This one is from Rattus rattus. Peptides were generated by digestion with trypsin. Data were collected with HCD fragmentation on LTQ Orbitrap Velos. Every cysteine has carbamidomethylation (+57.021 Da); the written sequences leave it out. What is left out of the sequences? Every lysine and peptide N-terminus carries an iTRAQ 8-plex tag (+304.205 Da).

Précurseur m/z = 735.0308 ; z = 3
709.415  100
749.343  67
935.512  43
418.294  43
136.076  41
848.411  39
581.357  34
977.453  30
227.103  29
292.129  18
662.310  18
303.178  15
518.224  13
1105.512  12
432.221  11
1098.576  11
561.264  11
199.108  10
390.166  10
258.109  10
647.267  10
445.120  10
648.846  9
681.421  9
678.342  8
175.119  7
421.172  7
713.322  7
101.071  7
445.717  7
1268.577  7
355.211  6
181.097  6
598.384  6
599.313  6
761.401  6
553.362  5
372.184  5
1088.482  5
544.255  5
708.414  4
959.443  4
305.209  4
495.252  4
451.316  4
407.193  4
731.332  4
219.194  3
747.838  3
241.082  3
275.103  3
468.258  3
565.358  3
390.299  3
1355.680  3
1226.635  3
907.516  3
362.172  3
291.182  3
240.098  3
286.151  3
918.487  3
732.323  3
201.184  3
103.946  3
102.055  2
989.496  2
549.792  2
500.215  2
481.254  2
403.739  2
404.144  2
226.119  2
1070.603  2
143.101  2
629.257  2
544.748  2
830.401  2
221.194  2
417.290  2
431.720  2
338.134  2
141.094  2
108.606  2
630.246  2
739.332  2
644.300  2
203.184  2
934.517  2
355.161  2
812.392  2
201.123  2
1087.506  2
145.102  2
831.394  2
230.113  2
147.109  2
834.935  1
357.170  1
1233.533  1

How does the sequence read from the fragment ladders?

From precursor m/z 735.0308 and charge 3+, the neutral mass comes to 2202.071 Da.

y-ion ladder, read starting at the C-terminus, from H2O plus a proton (19.018):
y1 175.119: +156.101 = R
y2 303.178: +128.059 = Q
y3 432.221: +129.043 = E
y4 561.264: +129.043 = E
y5 662.310: +101.046 = T
y6 749.343: +87.033 = S
y7 848.411: +99.068 = V
y8 977.453: +129.042 = E
y9 1105.512: +128.059 = Q
y10 1268.577: +163.065 = Y
From: last y ion; to: whole peptide (MH+); difference: 934.50 = an open gap

Start at 1.007 (a proton) and follow the b series from the N-terminus:
b1 418.294: +417.287 = L/I with the terminal +304.21
b2 581.357: +163.063 = Y
b3 709.415: +128.058 = Q
b5 935.512: +226.097 = a gap, perhaps E + P
b6 1098.576: +163.064 = Y
b7 1226.635: +128.059 = Q
b8 1355.680: +129.045 = E

From these steps alone: LYQ(226.097 Da)YQEVSTEEQR. L stands for leucine or isoleucine, which have the same mass.

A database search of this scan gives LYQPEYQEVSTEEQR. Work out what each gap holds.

226.097: PE, 226.095 by calculation
Its calculated mass is 2202.075 Da, and the precursor gives 2202.071.

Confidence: 0.99
Fragment annotation: 101.071 (imm. Q), 102.055 (imm. E), 136.076 (imm. Y), 175.119 (y1), 199.108 (internal PE-CO), 226.119 (internal QP), 227.103 (internal PE), 230.113 (internal QE-CO), 240.098 (internal QE-H2O), 258.109 (internal QE), 286.151 (y2-NH3), 292.129 (internal YQ), 303.178 (y2), 305.209 (cleaved tag), 355.161 (internal QPE), 390.166 (internal PEY), 390.299 (a1), 418.294 (b1), 421.172 (internal EYQ), 432.221 (y3), 518.224 (internal YQPE), 544.748 (y9-NH3²⁺), 553.362 (a2), 561.264 (y4), 581.357 (b2), 644.300 (y5-H2O), 647.267 (internal PEYQE), 662.310 (y5), 681.421 (a3), 709.415 (b3), 731.332 (y6-H2O), 732.323 (y6-NH3), 739.332 (y12-NH3²⁺), 747.838 (y12²⁺), 749.343 (y6), 830.401 (y7-H2O), 831.394 (y7-H2O isotope), 848.411 (y7), 907.516 (a5), 918.487 (b5-NH3), 935.512 (b5), 959.443 (y8-H2O), 977.453 (y8), 1087.506 (y9-H2O), 1088.482 (y9-NH3), 1098.576 (b6), 1105.512 (y9), 1226.635 (b7), 1268.577 (y10), 1355.680 (b8)